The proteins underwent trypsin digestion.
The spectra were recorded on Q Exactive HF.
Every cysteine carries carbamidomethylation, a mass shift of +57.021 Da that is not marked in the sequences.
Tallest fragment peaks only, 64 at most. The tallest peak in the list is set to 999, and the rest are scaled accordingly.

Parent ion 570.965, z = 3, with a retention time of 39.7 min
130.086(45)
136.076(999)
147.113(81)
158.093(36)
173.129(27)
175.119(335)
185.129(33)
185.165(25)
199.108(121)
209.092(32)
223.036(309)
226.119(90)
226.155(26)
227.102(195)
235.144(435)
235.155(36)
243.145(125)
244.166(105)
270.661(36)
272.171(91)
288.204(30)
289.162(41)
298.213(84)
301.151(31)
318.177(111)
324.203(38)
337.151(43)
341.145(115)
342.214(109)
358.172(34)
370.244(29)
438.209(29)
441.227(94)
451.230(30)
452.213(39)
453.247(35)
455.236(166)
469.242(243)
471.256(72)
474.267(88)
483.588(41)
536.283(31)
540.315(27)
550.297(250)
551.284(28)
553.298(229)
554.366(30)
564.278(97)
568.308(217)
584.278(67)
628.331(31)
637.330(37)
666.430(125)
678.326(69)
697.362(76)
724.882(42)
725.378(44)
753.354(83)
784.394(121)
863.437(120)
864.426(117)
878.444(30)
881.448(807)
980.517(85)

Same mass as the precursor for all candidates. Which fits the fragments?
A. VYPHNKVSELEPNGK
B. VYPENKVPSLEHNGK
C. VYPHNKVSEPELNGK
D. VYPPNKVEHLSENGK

Pick B, VYPENKVPSLEHNGK. b and y ion matches: 4 for A, 10 for B, 4 for C and 5 for D.

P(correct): 99%
Explained peaks:
130.086: y1-NH3
136.076: immonium Y
147.113: y1
199.108: internal PE-CO
209.092: internal PE-H2O
227.102: internal PE
235.144: a2
243.145: internal NK
301.151: y3-NH3
318.177: y3
341.145: internal PEN
342.214: internal NKV
438.209: y4-NH3
441.227: y8^2
455.236: y4
469.242: internal PENK
471.256: internal ENKV
483.588: y13^3
564.278: internal PSLEH
568.308: internal PENKV
584.278: y5
697.362: y6
724.882: y13^2
725.378: y13^2 13C
784.394: y7
863.437: y8-H2O
864.426: y8-NH3
881.448: y8
980.517: y9